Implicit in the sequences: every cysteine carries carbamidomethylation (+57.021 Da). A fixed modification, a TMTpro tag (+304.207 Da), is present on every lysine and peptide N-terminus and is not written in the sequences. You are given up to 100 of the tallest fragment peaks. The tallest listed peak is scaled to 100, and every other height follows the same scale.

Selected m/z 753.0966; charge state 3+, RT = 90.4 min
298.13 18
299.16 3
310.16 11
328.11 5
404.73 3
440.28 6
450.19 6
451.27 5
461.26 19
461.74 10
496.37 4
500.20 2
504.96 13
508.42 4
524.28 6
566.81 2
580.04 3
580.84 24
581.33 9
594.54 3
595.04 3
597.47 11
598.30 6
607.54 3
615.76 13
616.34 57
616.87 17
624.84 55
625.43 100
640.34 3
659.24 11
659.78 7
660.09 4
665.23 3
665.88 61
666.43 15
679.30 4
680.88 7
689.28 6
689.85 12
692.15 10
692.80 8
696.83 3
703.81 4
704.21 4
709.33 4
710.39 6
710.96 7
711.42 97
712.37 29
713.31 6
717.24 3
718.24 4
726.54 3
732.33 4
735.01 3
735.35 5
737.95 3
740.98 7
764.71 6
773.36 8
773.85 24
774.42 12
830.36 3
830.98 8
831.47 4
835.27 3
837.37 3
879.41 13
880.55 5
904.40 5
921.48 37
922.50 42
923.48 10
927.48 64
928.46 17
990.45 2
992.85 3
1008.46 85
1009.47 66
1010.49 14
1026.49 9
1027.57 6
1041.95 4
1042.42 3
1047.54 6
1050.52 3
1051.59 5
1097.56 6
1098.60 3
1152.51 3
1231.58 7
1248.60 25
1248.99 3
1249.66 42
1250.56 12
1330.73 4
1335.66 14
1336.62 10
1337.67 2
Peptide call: TVADEIGGIAVPGDASLIVR (highly likely, 90%)
Modifications: only the fixed ones | Chemical formula: C93[13C]7H170N24[15N]2O32 | Calculated mass: 2256.2650 Da | Error: +1.3 ppm | Intensity explained: 29% | Organism: Streptomyces formicae
Matched peaks: 500.20 (y(4)), 580.84 (b(9)++), 616.34 (b(10)++), 625.43 (y(13)-H2O++), 640.34 (y(6)-H2O), 665.88 (b(11)++), 773.36 (y(7)), 830.36 (y(8)), 879.41 (b(16)++), 927.48 (y(9)), 928.46 (y(9) M+1), 990.45 (b(7)), 1026.49 (y(10)), 1027.57 (y(10) M+1), 1047.54 (b(8)), 1097.56 (y(11)), 1098.60 (y(11) M+1), 1231.58 (b(10)), 1330.73 (b(11))

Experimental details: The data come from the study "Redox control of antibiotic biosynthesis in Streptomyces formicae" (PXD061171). Derived from Streptomyces formicae. Recorded for this sample: material: whole-cell biomass; medium: SFM agar; time: 5 days growth. Enzyme: trypsin. Instrument: Orbitrap Eclipse; fragmentation: CID. Low-resolution MS/MS; allow 0.5 m/z on fragment masses.